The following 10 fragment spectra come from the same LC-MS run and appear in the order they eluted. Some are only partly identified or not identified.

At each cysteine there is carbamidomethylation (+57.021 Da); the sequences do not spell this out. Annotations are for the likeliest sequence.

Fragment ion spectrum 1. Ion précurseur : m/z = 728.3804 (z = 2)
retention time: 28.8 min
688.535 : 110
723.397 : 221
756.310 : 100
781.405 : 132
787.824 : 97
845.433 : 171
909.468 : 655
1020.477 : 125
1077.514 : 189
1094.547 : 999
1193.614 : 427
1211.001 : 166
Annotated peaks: 1094.547: y11, 909.468: y9, 1193.614: y12, 723.397: y7, 1077.514: y11-NH3
Candidates, best first:
#1 VYVGQGESGVAYVK: 90%
Bonds covered: 4 of 13; Precursor neutral mass: 1454.746 Da

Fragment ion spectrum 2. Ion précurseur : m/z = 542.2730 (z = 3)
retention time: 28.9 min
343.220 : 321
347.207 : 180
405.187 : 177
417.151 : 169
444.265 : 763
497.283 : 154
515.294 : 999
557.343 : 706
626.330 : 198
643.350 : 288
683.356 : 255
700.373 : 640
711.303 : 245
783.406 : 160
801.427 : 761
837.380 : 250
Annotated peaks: 515.294: y5, 444.265: y4, 801.427: y8, 700.373: y7, 643.350: y6, 683.356: y7-NH3, 711.303: b6, 626.330: y6-NH3, 783.406: y8-H2O, 497.283: y5-H2O
Candidates, best first:
#1 YLETM(ox)GLTGQATAPR: 90%
Bonds covered: 6 of 14; Precursor neutral mass: 1623.797 Da

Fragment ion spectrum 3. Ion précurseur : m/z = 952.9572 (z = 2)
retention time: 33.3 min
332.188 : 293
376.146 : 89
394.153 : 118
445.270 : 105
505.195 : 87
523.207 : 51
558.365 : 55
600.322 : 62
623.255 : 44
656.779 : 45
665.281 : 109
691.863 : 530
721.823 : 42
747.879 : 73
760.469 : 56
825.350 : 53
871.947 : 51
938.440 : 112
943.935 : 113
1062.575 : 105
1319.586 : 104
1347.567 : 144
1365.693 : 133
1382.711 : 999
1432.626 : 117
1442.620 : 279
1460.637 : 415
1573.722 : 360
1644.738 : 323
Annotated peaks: 1382.711: y12, 691.863: y12(2+), 1460.637: b12, 1573.722: b13, 1644.738: b14, 332.188: y3, 1442.620: b12-H2O, 1347.567: b11, 1365.693: y12-NH3, 394.153: b3, 943.935: prec-H2O(2+), 665.281: b11-H2O(2+), 445.270: y4, 376.146: b3-H2O, 505.195: b4-H2O, 747.879: y13-NH3(2+), 760.469: y7, 558.365: y5, 523.207: b4, 623.255: int PSHDW, 721.823: b12-H2O(2+)
Candidates, best first:
#1 YETEPSHDWTTLIANK: 90%
Bonds covered: 7 of 15; Precursor neutral mass: 1903.900 Da

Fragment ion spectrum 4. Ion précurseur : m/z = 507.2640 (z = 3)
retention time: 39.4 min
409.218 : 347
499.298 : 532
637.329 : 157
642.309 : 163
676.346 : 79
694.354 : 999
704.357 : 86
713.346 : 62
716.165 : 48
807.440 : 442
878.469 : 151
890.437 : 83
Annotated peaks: 694.354: y6, 807.440: y7, 409.218: y3, 642.309: b6, 637.329: y5, 878.469: y8, 676.346: y6-H2O, 713.346: b7
Candidates, best first:
#1 DLGINEALGEVSFR: 90%
Bonds covered: 5 of 13; Organism: Arabidopsis thaliana; Precursor neutral mass: 1518.770 Da

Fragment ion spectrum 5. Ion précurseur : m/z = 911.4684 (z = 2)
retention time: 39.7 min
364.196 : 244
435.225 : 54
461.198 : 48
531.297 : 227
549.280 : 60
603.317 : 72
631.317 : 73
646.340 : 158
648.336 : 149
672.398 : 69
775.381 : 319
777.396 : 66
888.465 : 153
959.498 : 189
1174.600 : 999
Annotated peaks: 1174.600: y11, 775.381: y7, 959.498: y9, 646.340: y6, 888.465: y8, 648.336: b6, 631.317: b6-NH3, 435.225: b4
Candidates, best first:
#1 SYLANVSQAIEDGVDIK: 90%
Bonds covered: 6 of 16; Precursor neutral mass: 1820.922 Da

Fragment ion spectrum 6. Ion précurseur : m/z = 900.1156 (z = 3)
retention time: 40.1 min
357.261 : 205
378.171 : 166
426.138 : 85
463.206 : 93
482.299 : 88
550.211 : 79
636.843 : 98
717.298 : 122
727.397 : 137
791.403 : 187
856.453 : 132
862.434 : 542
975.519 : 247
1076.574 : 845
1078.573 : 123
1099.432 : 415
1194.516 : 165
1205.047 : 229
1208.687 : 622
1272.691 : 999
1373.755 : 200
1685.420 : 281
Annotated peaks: 1272.691: y12, 1076.574: y10, 862.434: y8, 1099.432: b10, 975.519: y9, 1373.755: y13, 791.403: y7, 378.171: b3, 1194.516: b11-H2O, 636.843: y12(2+), 482.299: int PVTLA
Candidates, best first:
#1 TEFVASM(ox)SDDLLTPVTLAAM(ox)SEPLK: 90%
Bonds covered: 8 of 24; Precursor neutral mass: 2697.325 Da

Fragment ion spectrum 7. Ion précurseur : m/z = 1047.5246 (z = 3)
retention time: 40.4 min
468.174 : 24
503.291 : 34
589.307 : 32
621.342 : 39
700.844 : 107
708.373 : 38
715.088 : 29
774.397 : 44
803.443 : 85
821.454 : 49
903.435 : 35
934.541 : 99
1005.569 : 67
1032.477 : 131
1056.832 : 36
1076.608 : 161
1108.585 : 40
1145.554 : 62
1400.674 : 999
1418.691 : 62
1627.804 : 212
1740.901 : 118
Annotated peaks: 1400.674: y13, 1627.804: b16, 1076.608: b11, 1032.477: y9, 1740.901: b17, 700.844: y13(2+), 934.541: b9, 803.443: b8-H2O, 1005.569: b10, 1145.554: y10, 821.454: b8, 774.397: y7, 621.342: b6, 708.373: b7, 903.435: y8, 503.291: b10(2+), 589.307: y5
Candidates, best first:
#1 LHEVAASLIAAYDSGEIPSALEEGQGAWQK: 90%
Bonds covered: 13 of 29; Precursor neutral mass: 3139.552 Da

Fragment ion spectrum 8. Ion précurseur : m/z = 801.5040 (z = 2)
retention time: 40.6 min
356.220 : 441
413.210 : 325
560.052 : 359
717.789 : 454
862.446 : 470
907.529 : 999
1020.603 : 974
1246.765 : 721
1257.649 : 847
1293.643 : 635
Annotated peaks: 907.529: y8, 1020.603: y9, 1246.765: y11
Candidates, best first:
#1 KVQLLLGYLVQSIK: 60%
Precursor neutral mass: 1600.993 Da

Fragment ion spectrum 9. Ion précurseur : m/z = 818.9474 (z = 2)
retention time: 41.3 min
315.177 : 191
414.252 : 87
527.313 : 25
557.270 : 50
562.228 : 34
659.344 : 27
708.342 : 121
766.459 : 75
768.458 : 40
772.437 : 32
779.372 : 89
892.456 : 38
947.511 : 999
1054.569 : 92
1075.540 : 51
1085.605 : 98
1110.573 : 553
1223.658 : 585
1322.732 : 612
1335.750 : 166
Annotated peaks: 947.511: y8, 1322.732: y11, 1223.658: y10, 1110.573: y9
Candidates, best first:
#1 NTVVLYPFGWTAIR: 45%
#2 NTVVLYPFGWTALR: 45%
These differ only by I and L, which have the same mass.
Precursor neutral mass: 1635.880 Da

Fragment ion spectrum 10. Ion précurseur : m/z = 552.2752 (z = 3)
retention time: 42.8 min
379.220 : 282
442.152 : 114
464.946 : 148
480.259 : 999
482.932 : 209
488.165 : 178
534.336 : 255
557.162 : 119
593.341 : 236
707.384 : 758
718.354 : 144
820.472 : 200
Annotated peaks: 480.259: y4, 707.384: y6, 593.341: y5, 820.472: y7, 488.165: b5
Candidates, best first:
#1 DGADEISFLNITGFR: 90%
Bonds covered: 5 of 14; Precursor neutral mass: 1653.804 Da

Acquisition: Organism: Arabidopsis thaliana. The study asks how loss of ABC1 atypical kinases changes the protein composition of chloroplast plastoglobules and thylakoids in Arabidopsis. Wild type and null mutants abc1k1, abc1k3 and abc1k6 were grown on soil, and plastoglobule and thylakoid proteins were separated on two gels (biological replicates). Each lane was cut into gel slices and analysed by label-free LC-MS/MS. Recorded for this sample: strain: Col-0; time: 2.5 weeks growth; medium: soil, 16 hour photoperiod. Digestion enzyme: trypsin. Instrument | Q Exactive.